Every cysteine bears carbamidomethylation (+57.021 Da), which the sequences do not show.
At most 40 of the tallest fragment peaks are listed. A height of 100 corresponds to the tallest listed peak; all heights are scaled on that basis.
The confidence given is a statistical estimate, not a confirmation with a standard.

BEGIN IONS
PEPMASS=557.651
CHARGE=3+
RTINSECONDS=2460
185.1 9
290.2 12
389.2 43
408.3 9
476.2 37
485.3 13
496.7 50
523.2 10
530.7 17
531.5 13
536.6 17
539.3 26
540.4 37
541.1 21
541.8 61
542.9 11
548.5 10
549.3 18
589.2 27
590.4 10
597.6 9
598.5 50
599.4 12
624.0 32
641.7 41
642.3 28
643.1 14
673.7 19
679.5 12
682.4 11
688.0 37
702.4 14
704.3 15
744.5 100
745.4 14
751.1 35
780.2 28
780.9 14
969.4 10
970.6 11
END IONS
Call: GLADVDITALIISVDR
Probability: 90%
PTMs: none; Chemical formula: C73H127N19O25; Calculated mass: 1669.9251 Da; Share of listed intensity explained: 39%; Bond coverage: 7 of 15; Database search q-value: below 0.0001; Order not fixed by the main ion series: G1-L2, A3-A9, D15-R16
Explained peaks: 290.2 [y2], 389.2 [y3], 476.2 [y4], 589.2 [y5], 702.4 [y6], 408.3 [y7++], 751.1 [y14++], 969.4 [b10], 541.8 [b11++], 598.5 [b12++], 641.7 [b13++], 970.6 [y9-NH3], 682.4 [b14-H2O++], 485.3 [b10++ or y9-H2O++]

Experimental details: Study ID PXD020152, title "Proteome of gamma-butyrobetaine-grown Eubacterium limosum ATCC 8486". This sample is of Eubacterium limosum origin. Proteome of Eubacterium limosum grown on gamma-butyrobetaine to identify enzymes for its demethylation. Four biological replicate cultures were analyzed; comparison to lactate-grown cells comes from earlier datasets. Digested with trypsin. Instrument used: Orbitrap Fusion. Fragment m/z values are accurate only to about 0.5.